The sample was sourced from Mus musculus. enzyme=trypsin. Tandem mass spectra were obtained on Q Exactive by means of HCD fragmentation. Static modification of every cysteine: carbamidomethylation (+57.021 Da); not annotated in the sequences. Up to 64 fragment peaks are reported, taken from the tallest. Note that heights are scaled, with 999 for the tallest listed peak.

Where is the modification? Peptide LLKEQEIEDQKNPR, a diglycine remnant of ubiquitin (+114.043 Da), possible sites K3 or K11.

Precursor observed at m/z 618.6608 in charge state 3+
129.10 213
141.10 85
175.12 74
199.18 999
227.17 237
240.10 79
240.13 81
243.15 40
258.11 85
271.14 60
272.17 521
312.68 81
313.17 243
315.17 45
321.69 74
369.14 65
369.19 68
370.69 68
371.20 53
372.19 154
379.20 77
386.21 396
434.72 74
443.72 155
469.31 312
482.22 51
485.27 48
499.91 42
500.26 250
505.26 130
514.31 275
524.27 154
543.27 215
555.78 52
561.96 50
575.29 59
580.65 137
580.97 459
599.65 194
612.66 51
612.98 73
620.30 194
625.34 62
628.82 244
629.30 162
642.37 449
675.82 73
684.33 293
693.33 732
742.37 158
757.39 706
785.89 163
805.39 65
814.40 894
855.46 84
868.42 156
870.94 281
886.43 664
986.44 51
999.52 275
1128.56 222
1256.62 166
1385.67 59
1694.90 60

Checked against y11^2 at 693.33, y6 at 757.39 and y7 at 886.43: K3 fits, no fit for K11. The position is K3, as in LLK(+114.04)EQEIEDQKNPR.

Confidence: 99%
Peak annotations:
- 175.12: y1
- 272.17: y2
- 386.21: y3
- 514.31: y4
- 642.37: y5
- 321.69: y5^2
- 757.39: y6
- 379.20: y6^2
- 886.43: y7
- 443.72: y7^2
- 999.52: y8
- 1128.56: y9
- 1256.62: y10
- 628.82: y10^2
- 1385.67: y11
- 693.33: y11^2
- 814.40: y12^2
- 543.27: y12^3
- 870.94: y13^2
- 580.97: y13^3
- 227.17: b2
- 469.31: b3
- 855.46: b6
- 369.19: y3-NH3
- 625.34: y5-NH3
- 313.17: y5-NH3^2
- 370.69: y6-NH3^2
- 868.42: y7-H2O
- 434.72: y7-H2O^2
- 555.78: y9-H2O^2
- 620.30: y10-NH3^2
- 684.33: y11-H2O^2
- 805.39: y12-H2O^2
- 199.18: a2
- 612.66: precursor-H2O^3
- 612.98: precursor-NH3^3
- 240.10: internal EQ-H2O
- 243.15: internal KN
- 258.11: internal EQ
- 372.19: internal K(+114.04)E
- 485.27: internal LK(+114.04)E